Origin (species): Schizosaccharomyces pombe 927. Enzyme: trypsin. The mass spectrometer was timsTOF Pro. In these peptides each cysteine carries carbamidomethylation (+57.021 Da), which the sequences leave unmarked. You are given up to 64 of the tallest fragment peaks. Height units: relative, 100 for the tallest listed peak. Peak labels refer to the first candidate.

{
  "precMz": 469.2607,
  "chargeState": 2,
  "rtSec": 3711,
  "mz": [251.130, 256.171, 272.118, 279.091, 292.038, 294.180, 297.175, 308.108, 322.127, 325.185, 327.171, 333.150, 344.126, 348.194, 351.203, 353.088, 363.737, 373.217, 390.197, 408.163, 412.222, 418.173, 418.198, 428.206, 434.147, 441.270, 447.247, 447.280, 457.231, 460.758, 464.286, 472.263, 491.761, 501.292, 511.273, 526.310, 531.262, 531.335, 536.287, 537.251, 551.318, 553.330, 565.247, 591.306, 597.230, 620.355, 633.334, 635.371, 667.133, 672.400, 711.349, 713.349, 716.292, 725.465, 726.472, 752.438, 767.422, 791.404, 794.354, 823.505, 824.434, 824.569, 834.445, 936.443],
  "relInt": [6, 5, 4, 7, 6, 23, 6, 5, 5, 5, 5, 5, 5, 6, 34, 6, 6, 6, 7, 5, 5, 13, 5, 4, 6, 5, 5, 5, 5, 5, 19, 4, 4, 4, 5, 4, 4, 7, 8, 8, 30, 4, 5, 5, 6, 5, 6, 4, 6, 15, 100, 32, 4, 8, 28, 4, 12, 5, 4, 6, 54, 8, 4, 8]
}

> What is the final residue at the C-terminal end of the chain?
K, that is, lysine.

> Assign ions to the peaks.
294.180 is y2 | 351.203 is y3 | 418.173 is internal CSIG | 464.286 is y4 | 551.318 is y5 | 711.349 is y6 | 791.404 is b7 | 824.434 is y7

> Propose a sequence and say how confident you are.
LLCSIGFK
Assignment confidence: firm

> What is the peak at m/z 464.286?
m/z 464.286: y4, the last 4 residues (IGFK), charge 1+.

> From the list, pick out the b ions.
b7.

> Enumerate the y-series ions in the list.
y2, y3, y4, y5, y6 and y7.